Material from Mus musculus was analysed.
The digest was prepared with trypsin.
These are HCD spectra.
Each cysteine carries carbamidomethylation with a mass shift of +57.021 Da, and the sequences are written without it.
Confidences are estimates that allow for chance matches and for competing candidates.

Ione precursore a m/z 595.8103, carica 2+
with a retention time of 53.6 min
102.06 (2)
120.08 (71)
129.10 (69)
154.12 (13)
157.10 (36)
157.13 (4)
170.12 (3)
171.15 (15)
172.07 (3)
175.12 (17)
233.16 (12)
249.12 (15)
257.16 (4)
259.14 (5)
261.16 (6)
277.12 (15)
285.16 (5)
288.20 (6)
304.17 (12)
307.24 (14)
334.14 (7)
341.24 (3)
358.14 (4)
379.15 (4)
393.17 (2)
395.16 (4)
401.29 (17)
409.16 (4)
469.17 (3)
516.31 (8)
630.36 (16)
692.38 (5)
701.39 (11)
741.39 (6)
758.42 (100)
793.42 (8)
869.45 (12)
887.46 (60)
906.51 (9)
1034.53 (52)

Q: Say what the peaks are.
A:
ion	m/z
y1	175.12
y2	288.20
y3	401.29
y4	516.31
y5	630.36
y6	701.39
y7	758.42
y8	887.46
y9	1034.53
b1	157.10
b2	304.17
y7-NH3	741.39
y8-H2O	869.45
a1	129.10
int(FE-CO)	249.12
int(FE)	277.12
int(FEG)	334.14
int(GAND)	358.14
imm(E)	102.06
imm(F)	120.08

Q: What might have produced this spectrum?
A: (+43.01)-IFEGANDILR 90%